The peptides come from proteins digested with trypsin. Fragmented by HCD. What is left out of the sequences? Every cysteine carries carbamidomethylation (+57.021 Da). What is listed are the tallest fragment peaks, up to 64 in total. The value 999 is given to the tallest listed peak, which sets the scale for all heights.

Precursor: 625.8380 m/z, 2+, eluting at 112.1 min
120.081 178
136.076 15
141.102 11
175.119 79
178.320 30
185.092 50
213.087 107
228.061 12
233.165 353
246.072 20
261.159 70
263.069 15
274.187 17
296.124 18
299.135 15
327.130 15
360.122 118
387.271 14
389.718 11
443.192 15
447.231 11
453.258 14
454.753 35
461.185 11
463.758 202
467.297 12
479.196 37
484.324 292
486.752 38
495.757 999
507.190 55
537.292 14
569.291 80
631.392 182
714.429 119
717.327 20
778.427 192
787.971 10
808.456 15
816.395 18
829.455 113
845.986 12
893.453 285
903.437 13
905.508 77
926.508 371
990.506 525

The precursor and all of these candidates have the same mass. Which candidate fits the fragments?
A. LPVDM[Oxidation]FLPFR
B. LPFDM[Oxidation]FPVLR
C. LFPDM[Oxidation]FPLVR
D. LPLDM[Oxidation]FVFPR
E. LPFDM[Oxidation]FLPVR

C
The matched b and y ions number 2 for A, 9 for B, 13 for C, 2 for D and 9 for E.

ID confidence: 90%
Explained peaks:
495.757  y8(2+)
990.506  y8
926.508  y8-64
233.165  a2
484.324  y4
893.453  y7
463.758  y8-64(2+)
778.427  y6
631.392  y5
120.081  immonium F
714.429  y6-64
360.122  PDM[Oxidation] internal
829.455  y7-64
213.087  PD internal
569.291  y9(2+)
175.119  y1
261.159  b2
507.190  FPDM[Oxidation] internal
185.092  PD-28 internal
486.752  y8-18(2+)
717.327  PDM[Oxidation]FPL internal
274.187  y2
263.069  DM[Oxidation] internal
537.292  y9-64(2+)
387.271  y3
467.297  y4-17
389.718  y6(2+)
447.231  y7(2+)